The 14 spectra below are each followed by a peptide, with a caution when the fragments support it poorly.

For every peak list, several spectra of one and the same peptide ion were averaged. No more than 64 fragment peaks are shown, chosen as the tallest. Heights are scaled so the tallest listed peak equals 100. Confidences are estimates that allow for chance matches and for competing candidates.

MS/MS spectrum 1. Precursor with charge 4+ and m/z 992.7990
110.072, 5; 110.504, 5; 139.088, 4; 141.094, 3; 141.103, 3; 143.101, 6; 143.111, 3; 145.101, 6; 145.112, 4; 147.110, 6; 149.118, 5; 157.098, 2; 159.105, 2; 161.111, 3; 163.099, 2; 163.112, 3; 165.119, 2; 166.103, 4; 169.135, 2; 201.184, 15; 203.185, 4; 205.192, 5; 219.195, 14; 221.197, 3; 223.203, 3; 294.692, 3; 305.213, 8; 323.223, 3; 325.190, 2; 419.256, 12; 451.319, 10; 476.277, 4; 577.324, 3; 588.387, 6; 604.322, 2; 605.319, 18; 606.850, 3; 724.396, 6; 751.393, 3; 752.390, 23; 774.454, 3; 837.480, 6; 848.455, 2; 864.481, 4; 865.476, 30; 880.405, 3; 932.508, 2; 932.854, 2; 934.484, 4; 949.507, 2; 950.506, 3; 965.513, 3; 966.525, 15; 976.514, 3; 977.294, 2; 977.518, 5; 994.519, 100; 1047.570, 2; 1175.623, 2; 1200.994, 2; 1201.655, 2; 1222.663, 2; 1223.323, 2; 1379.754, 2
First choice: (+304.21)-M(+15.99)EAAGK(+304.21)PTNK(+304.21)PNLVC(+57.02)GPVQIC(+57.02)WHK(+304.21) (highly likely)
Molecular formula: C147[13C]28H287N47[15N]4O46S3; Share of listed intensity explained: 12%; Cleavages seen: 8 of 23; Order taken from the database: M1-K6, P7-N9, K10-V18
Annotation:
451.319  y1
588.387  y2
294.692  y2(2+)
774.454  y3
934.484  y4
1047.570  y5
1175.623  y6
1222.663  y15(2+)
606.850  b6(2+)
949.507  y13-NH3(2+)
110.072  imm H
305.213  cleaved tag

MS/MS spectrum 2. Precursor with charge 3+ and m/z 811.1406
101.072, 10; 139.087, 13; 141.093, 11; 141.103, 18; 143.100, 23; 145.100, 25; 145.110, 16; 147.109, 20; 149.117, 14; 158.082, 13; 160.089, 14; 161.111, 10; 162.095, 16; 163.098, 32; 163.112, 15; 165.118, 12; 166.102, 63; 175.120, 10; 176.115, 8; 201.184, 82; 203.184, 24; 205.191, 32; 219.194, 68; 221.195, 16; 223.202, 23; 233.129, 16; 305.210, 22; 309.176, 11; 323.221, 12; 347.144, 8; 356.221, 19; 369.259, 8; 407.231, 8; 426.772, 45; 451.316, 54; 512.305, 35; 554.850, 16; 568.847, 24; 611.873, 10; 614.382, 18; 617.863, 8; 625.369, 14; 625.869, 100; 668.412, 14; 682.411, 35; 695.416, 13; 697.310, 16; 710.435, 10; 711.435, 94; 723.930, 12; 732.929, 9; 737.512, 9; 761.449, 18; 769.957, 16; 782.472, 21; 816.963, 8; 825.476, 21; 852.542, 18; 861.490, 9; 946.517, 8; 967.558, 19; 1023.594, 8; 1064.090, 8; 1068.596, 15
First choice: (+304.21)-K(+304.21)DGNLNLTGQAPYK(+304.21) (almost certain)
Molecular formula: C87[13C]21H179N28[15N]3O31; Share of listed intensity explained: 44%; Cleavages seen: 12 of 13; Organism: Escherichia coli; Order taken from the database: G3-N4
Annotation:
451.316  y1
614.382  y2
711.435  y3
356.221  y3(2+)
782.472  y4
967.558  y6
1068.596  y7
737.512  b1
369.259  b1(2+)
852.542  b2
426.772  b2(2+)
1023.594  b4
512.305  b4(2+)
568.847  b5(2+)
625.869  b6(2+)
682.411  b7(2+)
732.929  b8(2+)
761.449  b9(2+)
825.476  b10(2+)
723.930  b8-H2O(2+)
816.963  b10-NH3(2+)
101.072  imm Q
305.210  cleaved tag

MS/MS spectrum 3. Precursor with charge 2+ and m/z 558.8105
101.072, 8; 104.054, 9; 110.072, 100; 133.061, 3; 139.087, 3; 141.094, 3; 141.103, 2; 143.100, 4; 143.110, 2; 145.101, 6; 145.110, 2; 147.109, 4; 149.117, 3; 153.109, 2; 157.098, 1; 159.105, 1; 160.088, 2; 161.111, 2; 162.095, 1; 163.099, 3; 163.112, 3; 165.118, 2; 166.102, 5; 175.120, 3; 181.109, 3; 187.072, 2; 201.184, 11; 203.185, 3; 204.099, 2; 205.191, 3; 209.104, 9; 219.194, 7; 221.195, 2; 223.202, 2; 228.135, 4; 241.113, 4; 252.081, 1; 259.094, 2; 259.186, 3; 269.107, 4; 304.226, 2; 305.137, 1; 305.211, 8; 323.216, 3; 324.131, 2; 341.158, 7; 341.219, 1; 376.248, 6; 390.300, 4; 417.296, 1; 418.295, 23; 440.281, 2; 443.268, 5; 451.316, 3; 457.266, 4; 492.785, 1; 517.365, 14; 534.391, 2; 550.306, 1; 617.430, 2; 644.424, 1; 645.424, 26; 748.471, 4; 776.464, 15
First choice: (+304.21)-IVQMHAN (almost certain)
Molecular formula: C41[13C]7H81N14[15N]O13S; Share of listed intensity explained: 69%; Cleavages seen: 6 of 6; Organism: Escherichia coli; Order taken from the database: none
Annotation:
133.061  y1
204.099  y2
341.158  y3
418.295  b1
517.365  b2
645.424  b3
776.464  b4
457.266  b5(2+)
492.785  b6(2+)
187.072  y2-NH3
324.131  y3-NH3
390.300  a1
617.430  a3
748.471  a4
550.306  parent-NH3(2+)
181.109  internal-HA-CO
209.104  internal-HA
228.135  internal-VQ
241.113  internal-MH-CO
269.107  internal-MH
101.072  imm Q
104.054  imm M
110.072  imm H
305.211  cleaved tag

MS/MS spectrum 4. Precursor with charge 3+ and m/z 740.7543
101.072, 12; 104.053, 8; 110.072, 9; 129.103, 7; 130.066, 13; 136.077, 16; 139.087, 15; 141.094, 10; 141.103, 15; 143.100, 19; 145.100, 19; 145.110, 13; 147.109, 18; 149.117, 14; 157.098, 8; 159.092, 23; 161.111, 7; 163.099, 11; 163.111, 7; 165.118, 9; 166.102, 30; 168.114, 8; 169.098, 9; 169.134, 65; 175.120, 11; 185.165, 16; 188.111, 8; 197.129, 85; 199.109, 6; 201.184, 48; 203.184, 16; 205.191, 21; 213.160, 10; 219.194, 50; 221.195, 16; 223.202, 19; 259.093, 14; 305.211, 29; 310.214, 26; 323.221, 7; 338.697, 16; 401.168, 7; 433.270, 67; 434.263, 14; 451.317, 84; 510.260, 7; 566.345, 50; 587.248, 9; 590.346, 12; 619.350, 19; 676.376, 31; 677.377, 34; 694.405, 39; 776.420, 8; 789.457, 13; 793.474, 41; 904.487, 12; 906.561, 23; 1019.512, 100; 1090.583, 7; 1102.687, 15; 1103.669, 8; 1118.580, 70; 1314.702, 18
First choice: (+304.21)-QWGIDDVPVIVQDK(+304.21) (almost certain)
Molecular formula: C87[13C]14H162N24[15N]2O29; Share of listed intensity explained: 63%; Cleavages seen: 12 of 13; Organism: Escherichia coli; Order taken from the database: P8-V9
Annotation:
451.317  y1
566.345  y2
694.405  y3
793.474  y4
906.561  y5
1102.687  y7
433.270  b1
619.350  b2
676.376  b3
789.457  b4
904.487  b5
1019.512  b6
1118.580  b7
1314.702  b9
677.377  y3-NH3
338.697  y3-H2O(2+)
1090.583  a7
169.134  internal-VP-CO
185.165  internal-VI-CO
197.129  internal-VP
213.160  internal-VI
310.214  internal-PVI
401.168  internal-GIDD
101.072  imm Q
159.092  imm W
305.211  cleaved tag

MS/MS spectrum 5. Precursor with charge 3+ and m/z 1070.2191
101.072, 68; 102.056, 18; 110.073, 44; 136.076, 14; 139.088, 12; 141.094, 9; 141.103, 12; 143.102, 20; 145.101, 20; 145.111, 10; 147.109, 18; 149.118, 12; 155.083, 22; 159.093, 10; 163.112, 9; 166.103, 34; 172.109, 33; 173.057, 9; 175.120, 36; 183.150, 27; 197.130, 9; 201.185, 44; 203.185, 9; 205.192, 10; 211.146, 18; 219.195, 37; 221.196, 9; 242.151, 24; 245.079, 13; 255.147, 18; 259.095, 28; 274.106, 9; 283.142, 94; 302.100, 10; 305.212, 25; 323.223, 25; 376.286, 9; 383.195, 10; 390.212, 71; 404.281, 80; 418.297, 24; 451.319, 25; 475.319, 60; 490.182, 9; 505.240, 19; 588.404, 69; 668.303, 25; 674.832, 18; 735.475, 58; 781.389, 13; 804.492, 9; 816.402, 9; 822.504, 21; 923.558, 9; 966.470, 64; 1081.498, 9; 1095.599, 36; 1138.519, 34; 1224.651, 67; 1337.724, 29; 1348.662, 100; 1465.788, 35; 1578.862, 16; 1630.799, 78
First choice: (+304.21)-VALFSTGDELQLPGQPLGDGQIYDTNR (almost certain)
Molecular formula: C134[13C]7H222N37[15N]O47; Share of listed intensity explained: 73%; Cleavages seen: 20 of 26; Organism: Escherichia coli; Order taken from the database: G7-D8, P13-Q15, P16-L17, G20-Q21, T25-N26
Annotation:
175.120  y1
390.212  y3
505.240  y4
668.303  y5
781.389  y6
966.470  y8
1081.498  y9
1138.519  y10
1348.662  y12
674.832  y12(2+)
1630.799  y15
404.281  b1
475.319  b2
588.404  b3
735.475  b4
822.504  b5
923.558  b6
1095.599  b8
1224.651  b9
1337.724  b10
1465.788  b11
1578.862  b12
804.492  b5-H2O
376.286  a1
155.083  internal-PG
173.057  internal-GD
183.150  internal-LP-CO
211.146  internal-LP
242.151  internal-LQ
245.079  internal-DE
274.106  internal-TGD
283.142  internal-PGQ
302.100  internal-GDE
383.195  internal-PLGD
101.072  imm Q
102.056  imm E
136.076  imm Y
305.212  cleaved tag

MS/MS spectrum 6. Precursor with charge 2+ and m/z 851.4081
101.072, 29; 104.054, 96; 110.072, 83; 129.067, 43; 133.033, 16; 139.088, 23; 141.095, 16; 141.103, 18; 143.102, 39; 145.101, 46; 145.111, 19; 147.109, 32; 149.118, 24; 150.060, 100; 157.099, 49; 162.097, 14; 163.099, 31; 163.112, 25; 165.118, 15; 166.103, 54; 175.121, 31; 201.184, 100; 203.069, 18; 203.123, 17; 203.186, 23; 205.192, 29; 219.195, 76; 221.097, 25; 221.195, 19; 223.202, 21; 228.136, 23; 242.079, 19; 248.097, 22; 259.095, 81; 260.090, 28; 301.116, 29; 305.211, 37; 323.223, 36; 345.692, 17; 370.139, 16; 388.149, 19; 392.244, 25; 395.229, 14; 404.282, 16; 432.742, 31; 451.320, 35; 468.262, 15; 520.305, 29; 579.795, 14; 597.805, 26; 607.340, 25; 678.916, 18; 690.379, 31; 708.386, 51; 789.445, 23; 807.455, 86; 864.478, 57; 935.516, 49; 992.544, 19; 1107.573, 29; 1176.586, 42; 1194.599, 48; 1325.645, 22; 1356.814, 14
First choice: (+304.21)-SQSTVGAGDSMVGAM (almost certain)
Molecular formula: C61[13C]7H116N19[15N]O26S2; Share of listed intensity explained: 42%; Cleavages seen: 13 of 14; Organism: Escherichia coli; Order taken from the database: V12-G13
Annotation:
150.060  y1
221.097  y2
392.244  b1
520.305  b2
607.340  b3
708.386  b4
807.455  b5
864.478  b6
935.516  b7
992.544  b8
1107.573  b9
1194.599  b10
1325.645  b11
690.379  b4-H2O
789.445  b5-H2O
1176.586  b10-H2O
228.136  internal-VGA
242.079  internal-GDS-H2O
260.090  internal-GDS
301.116  internal-GAGD
101.072  imm Q
104.054  imm M
305.211  cleaved tag

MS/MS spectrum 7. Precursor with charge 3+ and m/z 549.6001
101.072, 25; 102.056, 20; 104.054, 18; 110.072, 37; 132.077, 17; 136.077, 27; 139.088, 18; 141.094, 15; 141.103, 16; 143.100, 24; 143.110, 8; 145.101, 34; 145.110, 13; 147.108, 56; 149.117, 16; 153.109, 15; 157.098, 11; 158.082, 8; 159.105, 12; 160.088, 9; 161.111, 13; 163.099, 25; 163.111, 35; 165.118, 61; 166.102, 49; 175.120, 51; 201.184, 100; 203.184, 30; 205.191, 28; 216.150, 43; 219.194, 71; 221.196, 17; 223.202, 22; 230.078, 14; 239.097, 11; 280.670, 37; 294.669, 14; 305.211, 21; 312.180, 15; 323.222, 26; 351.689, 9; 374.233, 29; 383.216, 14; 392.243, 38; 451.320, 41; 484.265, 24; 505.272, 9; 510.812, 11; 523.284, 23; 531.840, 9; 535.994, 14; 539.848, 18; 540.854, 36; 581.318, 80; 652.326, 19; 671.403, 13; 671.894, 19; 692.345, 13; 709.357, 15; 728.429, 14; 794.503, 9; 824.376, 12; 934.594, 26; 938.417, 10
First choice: (+304.21)-SMEGN(+0.98)NQPTAHR (about even) / (+304.21)-SMEGNN(+0.98)QPTAHR (about even)
Organism: Escherichia coli
Annotation for the leading candidate:
175.120  y1
312.180  y2
383.216  y3
484.265  y4
581.318  y5
392.243  b1
523.284  b2
652.326  b3
709.357  b4
824.376  b5
938.417  b6
692.345  y6-NH3
505.272  b2-H2O
101.072  imm Q
102.056  imm E
104.054  imm M
110.072  imm H
305.211  cleaved tag

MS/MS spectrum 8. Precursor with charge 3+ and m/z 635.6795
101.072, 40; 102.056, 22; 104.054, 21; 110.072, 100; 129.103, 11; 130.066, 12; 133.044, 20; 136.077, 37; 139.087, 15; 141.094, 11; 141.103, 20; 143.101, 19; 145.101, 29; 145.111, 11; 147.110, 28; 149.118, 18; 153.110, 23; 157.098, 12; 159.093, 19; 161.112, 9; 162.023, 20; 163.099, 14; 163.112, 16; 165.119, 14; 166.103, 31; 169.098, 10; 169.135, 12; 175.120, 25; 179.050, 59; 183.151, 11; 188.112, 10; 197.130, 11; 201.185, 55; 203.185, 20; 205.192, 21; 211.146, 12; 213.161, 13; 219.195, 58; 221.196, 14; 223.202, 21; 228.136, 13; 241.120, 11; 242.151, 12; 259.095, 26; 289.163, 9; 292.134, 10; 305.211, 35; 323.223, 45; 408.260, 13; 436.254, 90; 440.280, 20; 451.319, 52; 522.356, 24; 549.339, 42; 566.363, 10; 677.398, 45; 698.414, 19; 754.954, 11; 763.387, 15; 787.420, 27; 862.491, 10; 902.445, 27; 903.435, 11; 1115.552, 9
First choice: (+304.21)-MLQLNVDERPLIC(+57.02) (almost certain)
Molecular formula: C75[13C]7H141N22[15N]O24S2; Share of listed intensity explained: 31%; Cleavages seen: 8 of 12; Organism: Escherichia coli; Order taken from the database: N5-V6, E8-L11
Annotation:
179.050  y1
292.134  y2
787.420  y6
902.445  y7
1115.552  y9
436.254  b1
549.339  b2
677.398  b3
408.260  a1
101.072  imm Q
102.056  imm E
104.054  imm M
133.044  imm C(cam)
305.211  cleaved tag
903.435  y7+i

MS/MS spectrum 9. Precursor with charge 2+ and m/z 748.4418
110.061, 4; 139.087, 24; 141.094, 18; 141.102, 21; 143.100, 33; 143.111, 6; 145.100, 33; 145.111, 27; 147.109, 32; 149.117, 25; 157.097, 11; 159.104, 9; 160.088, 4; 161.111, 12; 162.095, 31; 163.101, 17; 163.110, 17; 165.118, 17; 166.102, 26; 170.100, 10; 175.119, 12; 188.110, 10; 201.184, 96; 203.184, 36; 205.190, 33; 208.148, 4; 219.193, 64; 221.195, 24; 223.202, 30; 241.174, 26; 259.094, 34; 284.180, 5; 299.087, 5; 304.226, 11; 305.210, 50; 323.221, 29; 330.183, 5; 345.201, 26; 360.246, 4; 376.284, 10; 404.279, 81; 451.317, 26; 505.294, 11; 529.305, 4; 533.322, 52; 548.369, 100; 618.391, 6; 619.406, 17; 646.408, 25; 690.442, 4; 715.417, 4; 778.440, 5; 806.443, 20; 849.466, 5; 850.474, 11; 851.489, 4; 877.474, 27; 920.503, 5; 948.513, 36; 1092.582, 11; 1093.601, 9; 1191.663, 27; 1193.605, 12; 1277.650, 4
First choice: (+304.21)-VELC(+57.02)AAPK(+304.21) (almost certain)
Molecular formula: C52[13C]14H114N16[15N]2O18S; Share of listed intensity explained: 34%; Cleavages seen: 7 of 7; Organism: Escherichia coli; Order taken from the database: none
Annotation:
451.317  y1
548.369  y2
619.406  y3
690.442  y4
850.474  y5
404.279  b1
533.322  b2
646.408  b3
806.443  b4
877.474  b5
948.513  b6
376.284  a1
778.440  a4
920.503  a6
305.210  cleaved tag
851.489  y5+i

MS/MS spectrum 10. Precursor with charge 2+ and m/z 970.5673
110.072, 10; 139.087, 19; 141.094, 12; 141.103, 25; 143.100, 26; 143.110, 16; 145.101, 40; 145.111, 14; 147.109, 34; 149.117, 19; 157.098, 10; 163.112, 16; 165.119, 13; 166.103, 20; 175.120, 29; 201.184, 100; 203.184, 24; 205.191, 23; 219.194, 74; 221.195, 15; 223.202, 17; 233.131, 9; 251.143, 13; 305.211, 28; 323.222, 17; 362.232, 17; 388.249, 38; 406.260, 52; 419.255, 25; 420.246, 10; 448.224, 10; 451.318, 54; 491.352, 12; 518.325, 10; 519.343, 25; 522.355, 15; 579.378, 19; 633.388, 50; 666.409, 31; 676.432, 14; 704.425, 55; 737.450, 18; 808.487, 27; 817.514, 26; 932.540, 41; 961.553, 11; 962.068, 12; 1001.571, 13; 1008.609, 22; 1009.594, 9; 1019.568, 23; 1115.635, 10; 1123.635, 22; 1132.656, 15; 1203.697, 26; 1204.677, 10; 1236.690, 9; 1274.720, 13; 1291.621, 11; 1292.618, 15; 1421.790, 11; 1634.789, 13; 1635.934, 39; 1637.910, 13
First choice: (+304.21)-TLNAIDSLAASGAK(+304.21) (almost certain)
Molecular formula: C70[13C]14H146N22[15N]2O27; Share of listed intensity explained: 45%; Cleavages seen: 13 of 13; Organism: Escherichia coli; Order taken from the database: none
Annotation:
451.318  y1
522.355  y2
579.378  y3
666.409  y4
737.450  y5
808.487  y6
1008.609  y8
1123.635  y9
1236.690  y10
1421.790  y12
406.260  b1
519.343  b2
633.388  b3
704.425  b4
817.514  b5
932.540  b6
1019.568  b7
1132.656  b8
1203.697  b9
1274.720  b10
1001.571  b7-H2O
1115.635  b8-NH3
491.352  a2
676.432  a4
961.553  parent-H2O(2+)
962.068  parent-NH3(2+)
305.211  cleaved tag

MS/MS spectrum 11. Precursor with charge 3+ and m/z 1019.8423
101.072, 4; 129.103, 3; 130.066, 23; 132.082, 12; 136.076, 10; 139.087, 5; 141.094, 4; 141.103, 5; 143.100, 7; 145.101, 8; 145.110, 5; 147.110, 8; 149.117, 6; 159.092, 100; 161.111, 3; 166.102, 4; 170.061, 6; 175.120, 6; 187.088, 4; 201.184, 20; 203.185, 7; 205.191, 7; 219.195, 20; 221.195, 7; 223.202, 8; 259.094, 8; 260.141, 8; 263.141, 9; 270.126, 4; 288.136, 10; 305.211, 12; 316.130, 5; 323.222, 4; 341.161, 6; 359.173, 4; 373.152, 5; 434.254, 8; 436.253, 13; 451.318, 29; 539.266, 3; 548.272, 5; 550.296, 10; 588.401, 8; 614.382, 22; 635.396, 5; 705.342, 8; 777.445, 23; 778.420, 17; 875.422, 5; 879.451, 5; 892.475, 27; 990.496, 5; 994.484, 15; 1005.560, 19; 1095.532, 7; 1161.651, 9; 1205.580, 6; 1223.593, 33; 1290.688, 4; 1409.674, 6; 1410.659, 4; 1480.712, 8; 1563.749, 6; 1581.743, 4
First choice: (+304.21)-MNIDTDTQWATWEGVLN(+0.98)YYK(+304.21) (almost certain)
Molecular formula: C125[13C]14H205N31[15N]2O42S; Share of listed intensity explained: 64%; Cleavages seen: 17 of 19; Organism: Escherichia coli; Order taken from the database: I3-D4, G14-V15
Annotation:
451.318  y1
614.382  y2
777.445  y3
892.475  y4
1005.560  y5
1161.651  y7
1290.688  y8
436.253  b1
550.296  b2
778.420  b4
879.451  b5
994.484  b6
1095.532  b7
1223.593  b8
1409.674  b9
1480.712  b10
1581.743  b11
1205.580  b8-H2O
1563.749  b11-H2O
635.396  a3
260.141  internal-TW-CO
270.126  internal-TW-H2O
288.136  internal-TW
316.130  internal-WE
341.161  internal-WAT-H2O
359.173  internal-WAT
373.152  internal-WEG
101.072  imm Q
136.076  imm Y
159.092  imm W
305.211  cleaved tag
1410.659  b9+i

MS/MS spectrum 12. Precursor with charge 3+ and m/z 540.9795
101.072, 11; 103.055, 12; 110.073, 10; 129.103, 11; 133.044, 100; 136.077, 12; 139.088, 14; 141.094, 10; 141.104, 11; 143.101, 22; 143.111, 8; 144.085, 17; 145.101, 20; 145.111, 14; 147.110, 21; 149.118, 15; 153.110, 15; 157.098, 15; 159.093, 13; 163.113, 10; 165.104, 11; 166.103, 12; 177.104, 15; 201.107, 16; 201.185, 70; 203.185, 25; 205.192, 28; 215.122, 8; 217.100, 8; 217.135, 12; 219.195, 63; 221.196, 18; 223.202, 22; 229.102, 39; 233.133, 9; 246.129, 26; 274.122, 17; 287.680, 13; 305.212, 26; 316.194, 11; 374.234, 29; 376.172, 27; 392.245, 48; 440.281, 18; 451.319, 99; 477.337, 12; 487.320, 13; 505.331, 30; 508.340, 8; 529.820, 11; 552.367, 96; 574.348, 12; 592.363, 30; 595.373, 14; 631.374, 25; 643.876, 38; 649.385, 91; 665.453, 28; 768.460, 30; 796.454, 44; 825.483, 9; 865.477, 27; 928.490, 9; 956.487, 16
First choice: (+304.21)-SLSGFC(+57.02)LTK(+304.21) (almost certain)
Molecular formula: C58[13C]14H121N17[15N]2O20S; Share of listed intensity explained: 46%; Cleavages seen: 8 of 8; Organism: Escherichia coli; Order taken from the database: none
Annotation:
451.319  y1
552.367  y2
665.453  y3
825.483  y4
392.245  b1
505.331  b2
592.363  b3
649.385  b4
796.454  b5
956.487  b6
487.320  b2-H2O
574.348  b3-H2O
631.374  b4-H2O
477.337  a2
768.460  a5
928.490  a6
133.044  imm C(cam)
305.212  cleaved tag

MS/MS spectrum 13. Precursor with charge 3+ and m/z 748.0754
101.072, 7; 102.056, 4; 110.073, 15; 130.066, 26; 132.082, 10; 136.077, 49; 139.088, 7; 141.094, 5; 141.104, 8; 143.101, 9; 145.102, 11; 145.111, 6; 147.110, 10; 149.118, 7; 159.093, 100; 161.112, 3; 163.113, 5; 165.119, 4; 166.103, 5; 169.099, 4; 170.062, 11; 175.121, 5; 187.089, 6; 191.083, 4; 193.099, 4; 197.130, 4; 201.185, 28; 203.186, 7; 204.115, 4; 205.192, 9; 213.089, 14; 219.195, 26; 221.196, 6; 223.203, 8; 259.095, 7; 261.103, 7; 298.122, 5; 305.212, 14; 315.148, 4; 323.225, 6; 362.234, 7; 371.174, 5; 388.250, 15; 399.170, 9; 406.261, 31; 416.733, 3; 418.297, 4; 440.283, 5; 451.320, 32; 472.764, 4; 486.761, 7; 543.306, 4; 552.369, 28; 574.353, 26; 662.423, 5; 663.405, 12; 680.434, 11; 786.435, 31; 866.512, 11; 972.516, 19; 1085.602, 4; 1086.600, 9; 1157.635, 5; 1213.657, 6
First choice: (+304.21)-TPAPDWLAGYWQTK(+304.21) (almost certain)
Molecular formula: C92[13C]14H156N24[15N]2O27; Share of listed intensity explained: 57%; Cleavages seen: 11 of 13; Organism: Escherichia coli; Order taken from the database: P2-A3, P4-D5
Annotation:
451.320  y1
552.369  y2
680.434  y3
866.512  y4
1086.600  y6
1157.635  y7
406.261  b1
574.353  b3
786.435  b5
972.516  b6
1085.602  b7
1213.657  b9
662.423  y3-H2O
663.405  y3-NH3
141.104  internal-PA-CO
169.099  internal-PA
213.089  internal-PD
315.148  internal-WQ
399.170  internal-PDW
101.072  imm Q
136.077  imm Y
159.093  imm W
305.212  cleaved tag

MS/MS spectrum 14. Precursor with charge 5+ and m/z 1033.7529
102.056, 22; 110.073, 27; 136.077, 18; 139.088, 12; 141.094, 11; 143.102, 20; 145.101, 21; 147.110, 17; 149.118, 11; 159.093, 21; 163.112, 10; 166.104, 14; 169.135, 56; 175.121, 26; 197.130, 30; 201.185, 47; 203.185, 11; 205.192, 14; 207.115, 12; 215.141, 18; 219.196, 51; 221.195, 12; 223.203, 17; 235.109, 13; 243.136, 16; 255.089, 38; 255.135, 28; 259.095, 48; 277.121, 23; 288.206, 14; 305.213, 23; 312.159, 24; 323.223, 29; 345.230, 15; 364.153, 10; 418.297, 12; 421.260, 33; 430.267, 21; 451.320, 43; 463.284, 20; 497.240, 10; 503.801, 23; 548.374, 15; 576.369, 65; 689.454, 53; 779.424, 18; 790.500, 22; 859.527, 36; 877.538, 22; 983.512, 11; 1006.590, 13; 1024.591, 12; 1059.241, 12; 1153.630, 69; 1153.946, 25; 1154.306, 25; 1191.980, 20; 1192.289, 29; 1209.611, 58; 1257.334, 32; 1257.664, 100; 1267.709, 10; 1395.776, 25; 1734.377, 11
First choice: (+304.21)-SALITSFELEPVDGGAVAEYRPGQYLGVWLK(+304.21)PEGFPHQEIR (highly likely)
Molecular formula: C224[13C]14H363N59[15N]2O67; Share of listed intensity explained: 49%; Cleavages seen: 14 of 40; Organism: Escherichia coli; Order taken from the database: S1-A2, L9-E10, P11-V12, D13-K31, P32-E33, G34-F35, P36-E39
Annotation:
175.121  y1
288.206  y2
779.424  y6
983.512  y8
1209.611  y10
1191.980  y29(3+)
1257.334  y31(3+)
463.284  b2
576.369  b3
689.454  b4
790.500  b5
877.538  b6
1024.591  b7
1153.630  b8
1395.776  b10
859.527  b6-H2O
1006.590  b7-H2O
548.374  a3
312.159  internal-PVD
364.153  internal-SFE
497.240  internal-PVDGGA
102.056  imm E
110.073  imm H
136.077  imm Y
159.093  imm W
305.213  cleaved tag
1257.664  y31(3+)+i

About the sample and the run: The sample originates from Escherichia coli. Fragmentation was carried out by HCD.